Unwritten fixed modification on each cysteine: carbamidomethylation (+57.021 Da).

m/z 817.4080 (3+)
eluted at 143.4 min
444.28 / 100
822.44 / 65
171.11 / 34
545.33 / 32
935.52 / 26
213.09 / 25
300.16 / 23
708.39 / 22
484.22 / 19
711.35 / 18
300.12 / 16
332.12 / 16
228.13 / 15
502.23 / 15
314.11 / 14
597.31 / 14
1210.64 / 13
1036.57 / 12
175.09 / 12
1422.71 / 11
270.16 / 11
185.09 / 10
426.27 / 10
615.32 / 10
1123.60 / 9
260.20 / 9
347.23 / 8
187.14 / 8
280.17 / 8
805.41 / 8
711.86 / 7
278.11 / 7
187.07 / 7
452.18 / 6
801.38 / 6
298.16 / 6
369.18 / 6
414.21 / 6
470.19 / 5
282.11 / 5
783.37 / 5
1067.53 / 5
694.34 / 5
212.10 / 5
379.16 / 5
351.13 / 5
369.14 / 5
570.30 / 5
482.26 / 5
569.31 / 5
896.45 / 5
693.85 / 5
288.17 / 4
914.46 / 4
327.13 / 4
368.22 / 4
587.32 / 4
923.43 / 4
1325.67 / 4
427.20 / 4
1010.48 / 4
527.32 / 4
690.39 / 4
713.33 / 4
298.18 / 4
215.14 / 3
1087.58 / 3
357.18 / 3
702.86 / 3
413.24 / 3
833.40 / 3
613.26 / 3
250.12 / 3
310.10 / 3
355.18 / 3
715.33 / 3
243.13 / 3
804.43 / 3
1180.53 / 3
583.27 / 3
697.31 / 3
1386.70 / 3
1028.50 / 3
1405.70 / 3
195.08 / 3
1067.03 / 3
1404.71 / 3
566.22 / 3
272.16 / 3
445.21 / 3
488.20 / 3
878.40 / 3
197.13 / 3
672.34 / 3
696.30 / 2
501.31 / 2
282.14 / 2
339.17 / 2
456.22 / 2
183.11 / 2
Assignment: GLEW(ox)IGEINPDSSTINYTPSLK
Reliability: probable
Also possible: n/a
Molecular formula: C109H168N26O38 | Calculated mass: 2449.2013 Da | Precursor error: +0.4 ppm | Matched intensity: 80% | Cleavages seen: 19 of 21 | Neutral mass: 2449.202 Da
Fragment annotation: y2 (260.20), y3 (347.23), y4 (444.28), y5 (545.33), y6 (708.39), y7 (822.44), y8 (935.52), y9 (1036.57), y10 (1123.60), y11 (1210.64), y12 (1325.67), y13 (1422.71), y13(2+) (711.86), b2 (171.11), b3 (300.16), b4 (502.23), b5 (615.32), b6 (672.34), b7 (801.38), b8 (914.46), b9 (1028.50), y4-H2O (426.27), y5-H2O (527.32), y6-H2O (690.39), y7-H2O (804.43), y7-NH3 (805.41), y13-H2O (1404.71), y13-H2O(2+) (702.86), y19-H2O(2+) (1067.03), y19-NH3(2+) (1067.53), b3-H2O (282.14), b4-H2O (484.22), b5-H2O (597.31), b7-H2O (783.37), b8-H2O (896.45), a3 (272.16), a5 (587.32), PS internal (185.09), GE internal (187.07), TI-CO internal (187.14), TI-H2O internal (197.13), NP internal (212.10), PD internal (213.09), TI internal (215.14), IN internal (228.13), LE internal (243.13), NY-CO internal (250.12), NY internal (278.11), PSL-H2O internal (280.17), PDS-H2O internal (282.11), PSL internal (298.18), PDS internal (300.12), EW(ox)-H2O internal (314.11), NPD internal (327.13), EW(ox) internal (332.12), EIN-H2O internal (339.17), EIN internal (357.18), NYT internal (379.16), IGEI internal (413.24), LEW(ox)-H2O internal (427.20), LEW(ox) internal (445.21), PDSST internal (488.20)

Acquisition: Protein digestion was performed with trypsin. MS2 spectra: HCD, acquired on Q Exactive HF.